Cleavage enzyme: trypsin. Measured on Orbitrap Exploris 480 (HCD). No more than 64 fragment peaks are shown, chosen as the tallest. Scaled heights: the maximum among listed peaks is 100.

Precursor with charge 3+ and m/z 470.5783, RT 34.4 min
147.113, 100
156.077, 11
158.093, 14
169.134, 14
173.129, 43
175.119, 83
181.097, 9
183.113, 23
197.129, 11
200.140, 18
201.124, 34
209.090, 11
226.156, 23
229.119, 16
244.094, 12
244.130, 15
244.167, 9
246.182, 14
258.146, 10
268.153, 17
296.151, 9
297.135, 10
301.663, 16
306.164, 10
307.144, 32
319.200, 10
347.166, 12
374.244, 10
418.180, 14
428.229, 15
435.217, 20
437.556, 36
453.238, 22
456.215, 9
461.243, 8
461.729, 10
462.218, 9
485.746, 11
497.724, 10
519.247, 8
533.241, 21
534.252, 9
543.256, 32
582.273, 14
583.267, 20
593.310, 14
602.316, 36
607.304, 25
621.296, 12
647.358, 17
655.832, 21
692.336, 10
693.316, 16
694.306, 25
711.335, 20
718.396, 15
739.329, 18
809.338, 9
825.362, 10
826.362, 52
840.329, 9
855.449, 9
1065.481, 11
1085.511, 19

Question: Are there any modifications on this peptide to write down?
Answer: Yep: deamidation on N4 and carbamidomethylation on C8.

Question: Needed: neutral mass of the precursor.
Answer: Neutral mass: 1408.713 Da; formula: (m/z − 1.00728) × 3.

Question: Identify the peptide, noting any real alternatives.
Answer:
* VPKN(deam)DHAC(cam)LGAVK, 0.99

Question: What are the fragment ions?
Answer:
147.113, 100 y1
156.077, 11 ?
158.093, 14 ?
169.134, 14 a2
173.129, 43 ?
175.119, 83 ?
181.097, 9 ?
183.113, 23 ?
197.129, 11 b2
200.140, 18 ?
201.124, 34 ?
209.090, 11 ?
226.156, 23 ?
229.119, 16 ?
244.094, 12 ?
244.130, 15 ?
244.167, 9 y5^2+
246.182, 14 y2
258.146, 10 ?
268.153, 17 ?
296.151, 9 ?
297.135, 10 ?
301.663, 16 ?
306.164, 10 ?
307.144, 32 ?
319.200, 10 ?
347.166, 12 ?
374.244, 10 y4
418.180, 14 ?
428.229, 15 y8^2+
435.217, 20 ?
437.556, 36 y12^3+
453.238, 22 ?
456.215, 9 ?
461.243, 8 ?
461.729, 10 ?
462.218, 9 ?
485.746, 11 y9^2+
497.724, 10 ?
519.247, 8 ?
533.241, 21 ?
534.252, 9 y10-H2O^2+
543.256, 32 y10^2+
582.273, 14 ?
583.267, 20 ?
593.310, 14 ?
602.316, 36 ?
607.304, 25 y11^2+
621.296, 12 ?
647.358, 17 y6
655.832, 21 y12^2+
692.336, 10 b6
693.316, 16 ?
694.306, 25 ?
711.335, 20 ?
718.396, 15 y7
739.329, 18 ?
809.338, 9 ?
825.362, 10 ?
826.362, 52 ?
840.329, 9 ?
855.449, 9 y8
1065.481, 11 ?
1085.511, 19 y10